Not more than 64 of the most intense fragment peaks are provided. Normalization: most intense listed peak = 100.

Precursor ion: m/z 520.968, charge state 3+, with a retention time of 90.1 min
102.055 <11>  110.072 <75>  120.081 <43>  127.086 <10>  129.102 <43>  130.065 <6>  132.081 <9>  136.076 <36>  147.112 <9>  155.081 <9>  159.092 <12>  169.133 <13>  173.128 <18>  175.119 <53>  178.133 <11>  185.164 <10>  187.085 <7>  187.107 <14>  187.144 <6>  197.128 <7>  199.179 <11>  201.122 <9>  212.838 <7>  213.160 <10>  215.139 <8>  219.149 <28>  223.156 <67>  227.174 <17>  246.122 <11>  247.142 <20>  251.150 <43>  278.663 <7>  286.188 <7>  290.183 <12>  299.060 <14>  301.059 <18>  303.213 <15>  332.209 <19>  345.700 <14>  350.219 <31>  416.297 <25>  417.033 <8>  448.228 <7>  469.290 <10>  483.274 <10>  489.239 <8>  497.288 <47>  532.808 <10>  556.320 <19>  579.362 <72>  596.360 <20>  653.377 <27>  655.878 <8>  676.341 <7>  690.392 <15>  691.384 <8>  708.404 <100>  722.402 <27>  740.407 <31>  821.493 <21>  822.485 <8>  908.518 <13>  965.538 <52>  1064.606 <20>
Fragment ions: 175.119: y1 +R | 303.213: y2 +K | 416.297: y3 +L | 579.362: y4 +Y | 290.183: y4 2+ | 708.404: y5 +E | 821.493: y6 +I | 908.518: y7 +S | 965.538: y8 +G | 483.274: y8 2+ | 1064.606: y9 +V | 532.808: y9 2+ | 655.878: y11 2+ +VF | 251.150: b2 +HI | 350.219: b3 +V | 497.288: b4 +F | 596.360: b5 +V | 653.377: b6 +G | 740.407: b7 +S | 286.188: y2-NH3 | 690.392: y5-H2O | 691.384: y5-NH3 | 345.700: y5-H2O 2+ | 332.209: b3-H2O | 722.402: b7-H2O | 223.156: a2 | 469.290: a4 | 173.128: internal-SI-CO | 185.164: internal-IV-CO | 201.122: internal-SI | 213.160: internal-IV | 219.149: internal-VF-CO | 247.142: internal-VF | 102.055: immonium E | 110.072: immonium H | 120.081: immonium F | 136.076: immonium Y
Assignment: HIVFVGSIEYLKR
Match confidence: 99%
Modified residues: none | Elemental formula: C74H117N19O18 | Intensity explained: 77% | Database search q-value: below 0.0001 | Source protein: Calcium-activated potassium channel subunit alpha-1 (Kcnma1, Q08460) | Neutral mass: 1559.882 Da | Order not shown by the fragments: H1-I2

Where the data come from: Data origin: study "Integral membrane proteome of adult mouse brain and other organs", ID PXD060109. The sample was prepared from Mus musculus. Experimental condition: genotype: wild type; material: forebrain; extract: integral membrane fraction (carbonate-extracted); time: adult. Peptides were generated by digestion with trypsin.